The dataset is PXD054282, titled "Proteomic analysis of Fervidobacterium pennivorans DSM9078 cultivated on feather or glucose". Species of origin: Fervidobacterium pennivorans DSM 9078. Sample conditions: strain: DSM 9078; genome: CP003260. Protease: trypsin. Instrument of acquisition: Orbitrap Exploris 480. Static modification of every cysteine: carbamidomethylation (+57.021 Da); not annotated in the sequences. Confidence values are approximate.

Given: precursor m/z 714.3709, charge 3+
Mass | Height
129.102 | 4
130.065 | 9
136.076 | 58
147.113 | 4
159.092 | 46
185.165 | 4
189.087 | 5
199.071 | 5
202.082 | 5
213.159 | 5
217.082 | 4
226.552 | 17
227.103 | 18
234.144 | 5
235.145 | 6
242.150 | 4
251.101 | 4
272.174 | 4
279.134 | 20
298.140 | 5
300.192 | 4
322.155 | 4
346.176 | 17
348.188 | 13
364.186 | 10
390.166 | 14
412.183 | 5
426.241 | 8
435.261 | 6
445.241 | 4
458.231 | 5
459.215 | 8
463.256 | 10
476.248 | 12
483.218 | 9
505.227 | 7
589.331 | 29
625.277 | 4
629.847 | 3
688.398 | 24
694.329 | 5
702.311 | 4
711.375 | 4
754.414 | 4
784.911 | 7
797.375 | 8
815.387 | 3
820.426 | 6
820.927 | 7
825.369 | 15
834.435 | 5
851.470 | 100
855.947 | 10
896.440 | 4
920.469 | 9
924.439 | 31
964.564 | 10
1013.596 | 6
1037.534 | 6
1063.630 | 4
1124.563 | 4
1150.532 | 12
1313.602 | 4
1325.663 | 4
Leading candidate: STIEAAFYGNNVELLTSRR
Reliability: fairly confident
Elemental formula: C93H149N27O31
Precursor error: -0.2 ppm
Explained intensity: 16%
Backbone bonds with an ion: 7 of 18
Measured neutral mass: 2140.091 Da
Residues whose order the peaks leave open: S1-T2, G9-R19
Identified fragments:
| m/z | ion |
|---|---|
| 629.85 | y11^2 |
| 711.38 | y12^2 |
| 784.91 | y13^2 |
| 820.43 | y14^2 |
| 855.95 | y15^2 |
| 920.47 | y16^2 |
| 189.09 | b2 |
| 136.08 | imm(Y) |
| 820.93 | y14^2+i |
Likely interfering peptide: YSIVIPPPNITGR [z=2] - b2 251.10, b3 364.19, b4 463.26, y7 754.41, y8 851.47, y10 1063.63